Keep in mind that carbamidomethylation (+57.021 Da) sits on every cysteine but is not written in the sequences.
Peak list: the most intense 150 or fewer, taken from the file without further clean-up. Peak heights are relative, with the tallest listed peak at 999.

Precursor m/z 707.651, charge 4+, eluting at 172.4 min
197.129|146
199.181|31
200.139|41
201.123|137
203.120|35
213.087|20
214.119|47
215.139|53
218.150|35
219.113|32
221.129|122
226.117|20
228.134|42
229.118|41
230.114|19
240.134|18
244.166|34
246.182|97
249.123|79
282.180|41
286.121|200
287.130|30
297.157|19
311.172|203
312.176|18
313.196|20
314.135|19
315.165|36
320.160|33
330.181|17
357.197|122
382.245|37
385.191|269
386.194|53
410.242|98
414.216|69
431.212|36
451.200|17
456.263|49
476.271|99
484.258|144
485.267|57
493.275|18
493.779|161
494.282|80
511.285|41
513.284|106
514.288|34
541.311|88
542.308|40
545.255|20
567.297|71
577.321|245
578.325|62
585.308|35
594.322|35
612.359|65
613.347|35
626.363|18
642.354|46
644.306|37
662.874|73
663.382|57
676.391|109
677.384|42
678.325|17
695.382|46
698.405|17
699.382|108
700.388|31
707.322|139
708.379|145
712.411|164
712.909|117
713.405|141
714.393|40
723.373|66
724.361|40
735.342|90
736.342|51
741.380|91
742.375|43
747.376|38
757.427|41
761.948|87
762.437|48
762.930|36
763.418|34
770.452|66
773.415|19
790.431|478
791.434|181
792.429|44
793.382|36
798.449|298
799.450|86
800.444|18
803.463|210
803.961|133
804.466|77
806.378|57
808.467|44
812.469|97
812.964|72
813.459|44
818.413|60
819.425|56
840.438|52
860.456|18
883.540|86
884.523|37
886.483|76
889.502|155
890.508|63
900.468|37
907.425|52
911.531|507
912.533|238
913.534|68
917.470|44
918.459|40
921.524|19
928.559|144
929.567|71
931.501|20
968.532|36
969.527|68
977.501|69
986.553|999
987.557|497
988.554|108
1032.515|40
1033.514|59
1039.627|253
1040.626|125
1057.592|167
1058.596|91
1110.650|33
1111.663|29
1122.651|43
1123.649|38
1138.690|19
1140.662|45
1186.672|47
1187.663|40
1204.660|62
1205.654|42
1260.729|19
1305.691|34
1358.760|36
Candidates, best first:
1. VGRVETGVLKPGMVVTFAPVNVTTEVK, secure
Modified residues: none
Monoisotopic mass: 2826.5677 Da
Observed mass: 2826.575 Da
Residues whose order the peaks leave open: V1-R3, V4-E5, P11-M13, T24-E25, V26-K27
Peak annotations: 197.13 = int. PV | 201.12 = int. VT | 214.12 = int. VN | 219.11 = int. FA | 221.13 = int. TF-CO | 229.12 = int. VE | 246.18 = y2+ | 249.12 = int. TF | 286.12 = int. PGM | 297.16 = int. NVT-H2O | 311.17 = int. PVN | 312.18 = int. PVN iso1 | 313.20 = b3+ | 315.17 = int. NVT | 320.16 = int. TFA | 330.18 = y6-NH3++ | 385.19 = int. PGMV | 386.19 = int. PGMV iso1 | 410.24 = int. PVNV | 414.22 = int. KPGM | 431.21 = int. VTTE | 456.26 = b9++ | 476.27 = y4+ | 484.26 = int. PGMVV | 493.78 = y9++ | 494.28 = y9++ iso1 | 511.29 = int. PVNVT | 541.31 = b5+ | 577.32 = y5+ | 578.33 = y5+ iso1 | 585.31 = int. PGMVVT | 594.32 = y11-NH3++ | 642.35 = b6+ | 662.87 = b13++ | 676.39 = y6+ | 677.38 = y19+++ | 699.38 = b7+ | 700.39 = b7+ iso1 | 712.41 = b14++ | 712.91 = b14++ iso1 | 713.41 = b14++ iso2 | 761.95 = b15++ | 770.45 = a8+ | 773.42 = y7-NH3+ | 790.43 = y7+ | 791.43 = y7+ iso1 | 798.45 = b8+ | 799.45 = b8+ iso1 | 803.46 = b16-H2O++ | 803.96 = b16-H2O++ iso1 | 804.47 = b16-H2O++ iso2 | 812.47 = b16++ | 812.96 = b16++ iso1 | 813.46 = b16++ iso2 | 883.54 = a9+ | 889.50 = y8+ | 890.51 = y8+ iso1 | 911.53 = b9+ | 912.53 = b9+ iso1 | 913.53 = b9+ iso2 | 921.52 = b18++ | 968.53 = y9-H2O+ | 969.53 = y9-NH3+ | 986.55 = y9+ | 987.56 = y9+ iso1 | 988.55 = y9+ iso2 | 1039.63 = b10+ | 1040.63 = b10+ iso1 | 1057.59 = y10+ | 1058.60 = y10+ iso1 | 1204.66 = y11+ | 1205.65 = y11+ iso1 | 1305.69 = y12+

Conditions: The analysed material came from Homo sapiens. Recorded for this sample: material: cell line; strain: OVCAR5. Fragmented using HCD.